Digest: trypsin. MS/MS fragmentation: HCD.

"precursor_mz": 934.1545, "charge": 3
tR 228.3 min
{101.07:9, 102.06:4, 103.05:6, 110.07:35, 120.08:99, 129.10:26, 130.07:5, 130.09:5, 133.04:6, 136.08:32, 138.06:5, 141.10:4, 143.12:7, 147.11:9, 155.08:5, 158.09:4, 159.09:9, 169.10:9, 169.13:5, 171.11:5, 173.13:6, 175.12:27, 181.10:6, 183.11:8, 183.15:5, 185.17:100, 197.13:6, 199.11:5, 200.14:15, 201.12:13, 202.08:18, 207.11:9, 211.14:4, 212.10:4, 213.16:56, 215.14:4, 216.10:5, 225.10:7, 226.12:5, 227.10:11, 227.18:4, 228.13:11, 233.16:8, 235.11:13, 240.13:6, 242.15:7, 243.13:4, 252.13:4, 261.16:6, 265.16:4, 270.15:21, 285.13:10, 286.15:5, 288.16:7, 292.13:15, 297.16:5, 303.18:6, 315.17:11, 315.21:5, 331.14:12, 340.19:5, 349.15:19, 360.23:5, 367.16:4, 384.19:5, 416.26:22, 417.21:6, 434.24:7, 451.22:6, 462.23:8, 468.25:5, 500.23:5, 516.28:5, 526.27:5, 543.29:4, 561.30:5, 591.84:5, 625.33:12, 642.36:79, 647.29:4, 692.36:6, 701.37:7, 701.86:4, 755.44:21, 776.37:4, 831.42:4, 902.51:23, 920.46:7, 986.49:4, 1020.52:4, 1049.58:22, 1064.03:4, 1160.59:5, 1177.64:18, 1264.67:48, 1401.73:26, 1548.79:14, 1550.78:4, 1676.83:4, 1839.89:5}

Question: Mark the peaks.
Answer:
  175.12 y(1) +R
  303.18 y(2) +Q
  416.26 y(3) +L
  642.36 y(5) +PE
  755.44 y(6) +L
  902.51 y(7) +F
  1049.58 y(8) +F
  1177.64 y(9) +Q
  1264.67 y(10) +S
  1401.73 y(11) +H
  701.37 y(11)(2+)
  1548.79 y(12) +F
  920.46 y(14)(2+) +YQ
  1020.52 y(16)(2+) +SI
  1064.03 y(17)(2+) +S
  213.16 b(2) +VI
  360.23 b(3) +F
  561.30 b(5) +SN
  158.09 y(1)-NH3
  625.33 y(5)-NH3
  516.28 y(8)-H2O(2+)
  692.36 y(11)-H2O(2+)
  543.29 b(5)-H2O
  831.42 b(8)-NH3
  185.17 a(2)
  173.13 int. IS-CO
  183.11 int. IS-H2O
  183.15 int. LP-CO
  199.11 int. PE-CO
  200.14 int. NI-CO
  201.12 int. IS
  202.08 int. SN
  207.11 int. FS-CO
  211.14 int. LP
  215.14 int. EL-CO
  216.10 int. SQ
  225.10 int. HS
  227.10 int. PE
  228.13 int. NI
  233.16 int. IF-CO
  235.11 int. FS
  242.15 int. LQ
  243.13 int. EL
  261.16 int. IF
  270.15 int. ISS-H2O
  285.13 int. FH
  288.16 int. ISS
  292.13 int. YQ
  297.16 int. SNI-H2O
  315.17 int. SNI
  331.14 int. FSN-H2O
  340.19 int. LPE
  349.15 int. FSN
  451.22 int. SSIY
  462.23 int. IFSN
  468.25 int. PELQ
  500.23 int. QFHS
  101.07 immonium Q
  102.06 immonium E
  110.07 immonium H
  120.08 immonium F
  136.08 immonium Y

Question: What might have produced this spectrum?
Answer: VIFSNISSIYQFHSQFFLPELQR
P(correct): 0.99

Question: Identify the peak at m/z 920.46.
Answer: The peak at m/z 920.46 comes from y(14)(2+), that is, the last 14 residues (YQFHSQFFLPELQR), charge 2+.